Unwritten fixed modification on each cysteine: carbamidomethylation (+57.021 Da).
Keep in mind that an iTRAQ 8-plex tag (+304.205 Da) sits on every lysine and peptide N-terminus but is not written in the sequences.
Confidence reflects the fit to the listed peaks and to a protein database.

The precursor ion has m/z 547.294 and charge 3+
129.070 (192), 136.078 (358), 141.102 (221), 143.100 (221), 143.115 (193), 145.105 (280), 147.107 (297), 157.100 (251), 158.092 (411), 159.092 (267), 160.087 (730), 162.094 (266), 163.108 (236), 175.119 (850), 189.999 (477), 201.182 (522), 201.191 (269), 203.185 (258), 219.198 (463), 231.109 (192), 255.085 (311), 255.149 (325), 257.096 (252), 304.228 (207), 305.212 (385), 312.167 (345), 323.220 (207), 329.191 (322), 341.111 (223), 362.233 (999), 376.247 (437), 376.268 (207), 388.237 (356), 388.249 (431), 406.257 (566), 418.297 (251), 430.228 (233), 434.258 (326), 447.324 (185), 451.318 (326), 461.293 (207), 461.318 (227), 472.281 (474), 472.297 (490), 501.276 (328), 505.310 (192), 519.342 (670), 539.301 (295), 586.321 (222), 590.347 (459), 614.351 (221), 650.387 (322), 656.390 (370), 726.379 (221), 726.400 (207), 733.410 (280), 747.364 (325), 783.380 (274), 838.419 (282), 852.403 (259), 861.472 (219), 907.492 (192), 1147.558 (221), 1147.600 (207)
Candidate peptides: {"TIMEQFNPSLR": "99%"}
Modified residues: only the fixed ones
Elemental formula: C65[13C]7H118N19[15N]O21S
Monoisotopic mass: 1638.8706 Da
Cleavages seen: 8 of 10
Source protein: BAR/IMD domain-containing adapter protein 2 (Baiap2, Q8BKX1)
Species: Mus musculus
Observed mass: 1638.860 Da
Peak identities: 158.09 = y1-NH3; 175.12 = y1; 305.21 = whole tag; 406.26 = b1; 472.28 = y4; 519.34 = b2; 586.32 = y5; 650.39 = b3; 733.41 = y6; 861.47 = y7; 907.49 = b5

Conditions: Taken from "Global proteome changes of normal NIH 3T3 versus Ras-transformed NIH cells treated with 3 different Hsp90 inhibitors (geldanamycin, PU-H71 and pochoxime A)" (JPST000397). Taxon: Mus musculus. Digestion protease: trypsin. Note that the instrument was TripleTOF 5600.